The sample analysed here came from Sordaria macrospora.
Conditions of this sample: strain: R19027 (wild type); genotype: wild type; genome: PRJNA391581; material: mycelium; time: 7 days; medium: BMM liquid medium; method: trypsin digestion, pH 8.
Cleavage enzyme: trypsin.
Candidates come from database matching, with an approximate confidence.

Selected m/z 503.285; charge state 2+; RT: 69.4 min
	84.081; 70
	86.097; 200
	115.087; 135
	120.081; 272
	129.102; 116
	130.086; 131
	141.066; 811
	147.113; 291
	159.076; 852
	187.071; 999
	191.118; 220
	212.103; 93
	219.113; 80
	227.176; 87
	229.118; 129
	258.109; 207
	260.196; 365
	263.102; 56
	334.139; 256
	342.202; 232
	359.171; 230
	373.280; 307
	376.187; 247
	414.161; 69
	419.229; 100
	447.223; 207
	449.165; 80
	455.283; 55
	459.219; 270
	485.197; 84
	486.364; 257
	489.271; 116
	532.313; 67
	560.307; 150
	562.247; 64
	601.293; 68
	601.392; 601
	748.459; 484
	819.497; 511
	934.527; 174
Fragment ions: y1 147.113, y2 260.196, y3 373.280, y4 486.364, y5 601.392, y6 748.459, y7 819.497, y8 934.527, b2 187.071, b3 258.109, y1-H2O 129.102, y1-NH3 130.086, a2 159.076, internal AF-CO 191.118, internal AF 219.113, internal IL 227.176, internal DI 229.118, internal FD 263.102, internal DAF 334.139, internal DIL 342.202, internal FDI 376.187, internal AFDI 447.223, internal DAFD 449.165, internal DILL 455.283, internal FDIL 489.271, Imm-K-NH3 84.081, Imm-L/I 86.097, Imm-F 120.081
Putative peptide: ADAFDILLK 99%
Modifications: none; Molecular formula: C47H76N10O14; Bond coverage: 8 of 8; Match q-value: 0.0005; Organism: Sordaria macrospora